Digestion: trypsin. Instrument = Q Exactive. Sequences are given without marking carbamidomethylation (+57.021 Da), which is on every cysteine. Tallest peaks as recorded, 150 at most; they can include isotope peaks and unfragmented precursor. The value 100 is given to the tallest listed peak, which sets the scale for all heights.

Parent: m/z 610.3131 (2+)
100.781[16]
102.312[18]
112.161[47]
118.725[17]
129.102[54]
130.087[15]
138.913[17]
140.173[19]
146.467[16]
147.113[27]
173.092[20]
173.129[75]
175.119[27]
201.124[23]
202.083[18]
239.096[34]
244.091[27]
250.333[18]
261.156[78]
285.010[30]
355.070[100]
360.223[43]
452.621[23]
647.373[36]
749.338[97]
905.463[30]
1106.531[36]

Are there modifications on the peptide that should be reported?
No.

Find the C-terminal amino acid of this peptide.
Lysine, K.

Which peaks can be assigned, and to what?
147.113: y1; 261.156: y2; 360.223: y3; 647.373: y6; 905.463: y8; 1106.531: y10; 201.124: b2; 129.102: y1-H2O; 130.087: y1-NH3; 173.129: a2

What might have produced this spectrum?
ISNEESSIVNK - 99%

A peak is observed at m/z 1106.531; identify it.
At m/z 1106.531 the ion is y10, which denotes the last 10 residues (SNEESSIVNK), charge 1+.

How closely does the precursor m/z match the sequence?
m/z calculated: 610.3119. Resulting error: +2.0 ppm.

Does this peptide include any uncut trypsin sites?
None.